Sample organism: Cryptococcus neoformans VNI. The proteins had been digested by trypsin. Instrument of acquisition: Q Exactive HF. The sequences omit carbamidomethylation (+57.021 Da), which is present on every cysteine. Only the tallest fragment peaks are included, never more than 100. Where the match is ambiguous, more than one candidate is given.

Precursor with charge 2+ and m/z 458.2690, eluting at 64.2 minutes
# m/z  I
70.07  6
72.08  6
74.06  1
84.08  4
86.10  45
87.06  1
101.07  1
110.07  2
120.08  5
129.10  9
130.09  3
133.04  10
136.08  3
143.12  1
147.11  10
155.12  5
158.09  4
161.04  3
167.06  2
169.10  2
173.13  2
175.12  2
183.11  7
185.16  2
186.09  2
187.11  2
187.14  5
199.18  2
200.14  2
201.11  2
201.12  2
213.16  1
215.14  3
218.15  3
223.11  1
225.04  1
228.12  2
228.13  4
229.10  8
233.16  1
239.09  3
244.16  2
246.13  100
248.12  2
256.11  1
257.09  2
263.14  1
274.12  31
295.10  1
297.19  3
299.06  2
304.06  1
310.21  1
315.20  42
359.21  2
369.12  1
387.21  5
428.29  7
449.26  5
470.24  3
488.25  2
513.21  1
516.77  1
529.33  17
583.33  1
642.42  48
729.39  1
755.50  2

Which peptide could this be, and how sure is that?
CIITLPAK - 99%

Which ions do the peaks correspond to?
70.07 → P immonium
74.06 → T immonium
84.08 → K-NH3 immonium
86.10 → L/I immonium
129.10 → y1-H2O
130.09 → y1-NH3
133.04 → a1
147.11 → y1
169.10 → internal PA
187.14 → internal IT-CO
200.14 → y2-H2O
201.12 → y2-NH3
215.14 → internal IT
218.15 → y2
246.13 → a2
256.11 → b2-H2O
274.12 → b2
297.19 → y3-H2O
315.20 → y3
359.21 → a3
387.21 → b3
428.29 → y4
449.26 → parent-H2O++
470.24 → b4-H2O
488.25 → b4
529.33 → y5
583.33 → b5-H2O
642.42 → y6
755.50 → y7

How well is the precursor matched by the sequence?
Calculation gives m/z 458.2702, hence an error of -2.7 ppm.

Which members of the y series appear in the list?
y1, y2, y3, y4, y5, y6 and y7.